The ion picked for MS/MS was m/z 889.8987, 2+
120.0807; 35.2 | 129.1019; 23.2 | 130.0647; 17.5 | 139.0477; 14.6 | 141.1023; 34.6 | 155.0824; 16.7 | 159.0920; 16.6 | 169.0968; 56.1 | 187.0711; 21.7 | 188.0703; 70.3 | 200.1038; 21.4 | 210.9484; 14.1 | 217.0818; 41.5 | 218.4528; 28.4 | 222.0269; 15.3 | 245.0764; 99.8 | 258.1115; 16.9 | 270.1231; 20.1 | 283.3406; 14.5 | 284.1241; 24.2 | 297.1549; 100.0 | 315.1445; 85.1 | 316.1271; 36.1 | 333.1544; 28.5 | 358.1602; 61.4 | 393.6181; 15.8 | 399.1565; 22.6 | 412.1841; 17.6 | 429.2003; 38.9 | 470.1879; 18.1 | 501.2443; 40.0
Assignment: DEIAAGTTFADADPAQW (highly likely)
Modifications: none; Precursor error: +1.9 ppm; Matched intensity: 61%; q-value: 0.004; Termini: one end was not made by the enzyme
Fragment assignments:
imm F 120.0807
imm W 159.0920
internal AAG 200.1038
a2 217.0818
b2 245.0764
internal ADP 284.1241
internal PAQ 297.1549
y2-H2O 315.1445
y2-NH3 316.1271
y2 333.1544
b3 358.1602
internal DPAQ 412.1841
b4 429.2003
y4 501.2443

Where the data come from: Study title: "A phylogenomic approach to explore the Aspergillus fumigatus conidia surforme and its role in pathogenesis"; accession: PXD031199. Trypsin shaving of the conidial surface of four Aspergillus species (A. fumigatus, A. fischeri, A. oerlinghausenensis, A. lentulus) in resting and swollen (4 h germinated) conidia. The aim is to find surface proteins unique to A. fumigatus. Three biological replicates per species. Sample conditions: material: conidial surface peptides (trypsin shaving); medium: potato dextrose agar. The proteins underwent trypsin digestion. Data acquired on Q Exactive HF.